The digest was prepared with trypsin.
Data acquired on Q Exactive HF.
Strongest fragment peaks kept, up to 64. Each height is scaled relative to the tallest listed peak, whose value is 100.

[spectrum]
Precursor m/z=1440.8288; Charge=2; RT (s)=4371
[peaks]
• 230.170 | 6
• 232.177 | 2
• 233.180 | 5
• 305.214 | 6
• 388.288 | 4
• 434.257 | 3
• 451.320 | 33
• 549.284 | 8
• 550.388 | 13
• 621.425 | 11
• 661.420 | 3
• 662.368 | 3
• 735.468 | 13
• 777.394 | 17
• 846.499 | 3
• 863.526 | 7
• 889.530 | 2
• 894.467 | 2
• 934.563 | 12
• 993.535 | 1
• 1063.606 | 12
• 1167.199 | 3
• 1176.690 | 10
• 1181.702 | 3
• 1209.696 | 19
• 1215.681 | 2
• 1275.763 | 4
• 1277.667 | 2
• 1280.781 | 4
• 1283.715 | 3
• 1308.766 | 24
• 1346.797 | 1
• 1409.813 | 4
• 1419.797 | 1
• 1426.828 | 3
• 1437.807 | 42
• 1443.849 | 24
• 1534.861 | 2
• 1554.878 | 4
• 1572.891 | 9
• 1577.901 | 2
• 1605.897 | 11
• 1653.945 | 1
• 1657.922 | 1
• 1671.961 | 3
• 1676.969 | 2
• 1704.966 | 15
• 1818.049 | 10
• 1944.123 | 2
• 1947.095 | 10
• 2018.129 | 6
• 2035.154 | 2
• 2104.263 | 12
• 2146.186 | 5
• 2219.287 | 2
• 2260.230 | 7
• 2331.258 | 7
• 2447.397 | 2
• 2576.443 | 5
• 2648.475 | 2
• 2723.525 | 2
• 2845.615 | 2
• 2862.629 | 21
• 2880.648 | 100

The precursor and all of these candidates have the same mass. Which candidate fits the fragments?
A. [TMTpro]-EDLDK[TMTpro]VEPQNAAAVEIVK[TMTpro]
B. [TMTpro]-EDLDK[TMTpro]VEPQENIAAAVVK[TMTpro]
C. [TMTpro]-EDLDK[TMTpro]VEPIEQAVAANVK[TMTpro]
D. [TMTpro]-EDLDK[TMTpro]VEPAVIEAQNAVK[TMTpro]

(D)

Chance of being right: 0.99
Ions assigned:
305.214 → whole tag
434.257 → b1
451.320 → y1
549.284 → b2
550.388 → y2
621.425 → y3
661.420 → int(LDK[TMTpro])
662.368 → b3
735.468 → y4
777.394 → b4
846.499 → y5-17
863.526 → y5
934.563 → y6
1063.606 → y7
1176.690 → y8
1181.702 → a5
1209.696 → b5
1215.681 → b17^2+
1275.763 → y9
1308.766 → b6
1346.797 → y10
1409.813 → a7
1419.797 → b7-18
1426.828 → y11-17
1437.807 → b7
1443.849 → y11
1534.861 → b8
1554.878 → y12-18
1572.891 → y12
1577.901 → a9
1605.897 → b9
1653.945 → y13-18
1671.961 → y13
1676.969 → a10
1704.966 → b10
1818.049 → b11
1947.095 → b12
2018.129 → b13
2104.263 → y14
2146.186 → b14
2219.287 → y15
2260.230 → b15
2331.258 → b16
2447.397 → y17
2880.648 → parent